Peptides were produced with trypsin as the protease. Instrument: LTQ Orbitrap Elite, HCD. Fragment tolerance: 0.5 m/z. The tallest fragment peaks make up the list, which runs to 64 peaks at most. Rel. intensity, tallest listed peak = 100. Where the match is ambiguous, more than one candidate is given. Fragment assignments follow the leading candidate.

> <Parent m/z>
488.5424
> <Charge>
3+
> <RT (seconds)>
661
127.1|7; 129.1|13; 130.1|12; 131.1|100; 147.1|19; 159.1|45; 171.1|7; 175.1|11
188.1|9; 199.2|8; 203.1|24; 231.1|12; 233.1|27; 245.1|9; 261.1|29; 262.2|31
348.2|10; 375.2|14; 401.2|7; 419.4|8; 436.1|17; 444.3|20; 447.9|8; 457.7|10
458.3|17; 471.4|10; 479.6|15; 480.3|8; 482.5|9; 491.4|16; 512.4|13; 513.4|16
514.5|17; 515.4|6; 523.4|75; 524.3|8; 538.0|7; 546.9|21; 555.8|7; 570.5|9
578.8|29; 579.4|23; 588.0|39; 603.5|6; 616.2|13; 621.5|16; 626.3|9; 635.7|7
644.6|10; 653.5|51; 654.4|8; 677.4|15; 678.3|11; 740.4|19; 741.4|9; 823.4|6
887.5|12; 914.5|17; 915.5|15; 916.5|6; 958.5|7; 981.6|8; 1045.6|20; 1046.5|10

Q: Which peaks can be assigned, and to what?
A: 129.1 is y1-H2O, 131.1 is a2, 147.1 is y1, 159.1 is b2, 245.1 is y2-NH3, 262.2 is y2, 375.2 is y3, 401.2 is b4-H2O, 419.4 is b4, 444.3 is y7 2+, 479.6 is y8 2+, 512.4 is y4, 523.4 is y9 2+, 578.8 is y10-H2O 2+, 588.0 is y10 2+, 626.3 is y5, 653.5 is y11 2+, 740.4 is y6, 741.4 is y6 isotope, 887.5 is y7, 958.5 is y8, 1045.6 is y9, 1046.5 is y9 isotope

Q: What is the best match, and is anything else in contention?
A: SAMESAM(ox)NNHIDK (confidence 90%)